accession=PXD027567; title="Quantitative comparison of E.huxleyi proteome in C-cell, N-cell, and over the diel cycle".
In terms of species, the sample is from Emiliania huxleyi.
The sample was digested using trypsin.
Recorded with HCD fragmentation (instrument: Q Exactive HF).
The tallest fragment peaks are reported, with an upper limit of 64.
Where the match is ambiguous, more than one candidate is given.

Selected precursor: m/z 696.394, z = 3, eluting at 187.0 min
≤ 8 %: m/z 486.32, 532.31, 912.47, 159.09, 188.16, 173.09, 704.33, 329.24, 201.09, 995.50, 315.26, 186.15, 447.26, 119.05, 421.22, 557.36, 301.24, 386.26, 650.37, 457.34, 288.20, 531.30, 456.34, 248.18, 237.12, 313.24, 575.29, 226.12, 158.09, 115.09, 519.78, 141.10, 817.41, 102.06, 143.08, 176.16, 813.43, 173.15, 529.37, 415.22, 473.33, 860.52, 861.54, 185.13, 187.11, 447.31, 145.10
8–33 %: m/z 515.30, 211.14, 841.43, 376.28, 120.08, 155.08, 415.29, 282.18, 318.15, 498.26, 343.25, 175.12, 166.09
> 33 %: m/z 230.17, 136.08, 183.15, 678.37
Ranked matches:
1. [TMT6plex]-VGEYYATAAAGK[TMT6plex]PIAF (prob. 0.99)
Modifications: a TMT 6/10/11-plex tag on the N-terminus and a TMT 6/10/11-plex tag on K12 | Formula: C93[13C]8H153N19[15N]2O26 | Share of listed intensity explained: 54% | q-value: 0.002 | Neutral mass: 2086.160 Da
Fragment annotation: 102.06 imm. E; 120.08 imm. F; 136.08 imm. Y; 166.09 y(1); 230.17 intact tag; 237.12 y(2); 282.18 internal-PIA; 301.24 a(1); 329.24 b(1); 386.26 b(2); 447.26 y(4); 486.32 internal-AGK[TMT6plex]; 515.30 b(3); 557.36 internal-AAGK[TMT6plex]; 650.37 a(4); 678.37 b(4); 813.43 a(5); 841.43 b(5); 861.54 y(6); 912.47 b(6); 995.50 b(7)-H2O